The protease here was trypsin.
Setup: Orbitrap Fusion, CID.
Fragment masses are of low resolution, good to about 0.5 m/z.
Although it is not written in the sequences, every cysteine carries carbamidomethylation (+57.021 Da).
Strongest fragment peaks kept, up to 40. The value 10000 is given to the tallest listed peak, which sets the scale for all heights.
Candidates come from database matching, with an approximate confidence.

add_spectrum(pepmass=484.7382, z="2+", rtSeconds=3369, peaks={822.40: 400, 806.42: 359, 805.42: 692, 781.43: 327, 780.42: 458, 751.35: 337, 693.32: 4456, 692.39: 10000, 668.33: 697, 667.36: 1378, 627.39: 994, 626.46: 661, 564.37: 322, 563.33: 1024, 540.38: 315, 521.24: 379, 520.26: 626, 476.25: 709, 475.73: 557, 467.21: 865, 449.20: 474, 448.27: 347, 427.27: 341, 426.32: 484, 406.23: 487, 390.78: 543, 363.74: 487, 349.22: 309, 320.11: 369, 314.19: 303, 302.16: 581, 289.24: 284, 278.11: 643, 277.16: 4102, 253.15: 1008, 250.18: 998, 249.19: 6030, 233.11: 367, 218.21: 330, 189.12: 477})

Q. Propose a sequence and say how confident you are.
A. YLEDVMAK
Certainty: 0.99

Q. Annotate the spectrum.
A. y6 692.39 | a2 249.19 | y6 M+1 693.32 | b2 277.16 | y5 563.33 | y7 805.42 | prec-H2O++ 475.73 | b3 406.23 | b7 822.40 | b4 521.24 | y7 M+1 806.42 | y4 448.27 | b6 751.35 | y2 218.21 | y5 M+1 564.37 | y3 349.22

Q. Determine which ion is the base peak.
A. m/z 692.39, ion y6, the last 6 residues (EDVMAK), charge 1+.

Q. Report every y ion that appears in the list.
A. y2, y3, y4, y5, y6 and y7.

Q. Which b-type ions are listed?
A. b2, b3, b4, b6 and b7.

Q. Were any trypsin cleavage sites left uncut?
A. None present.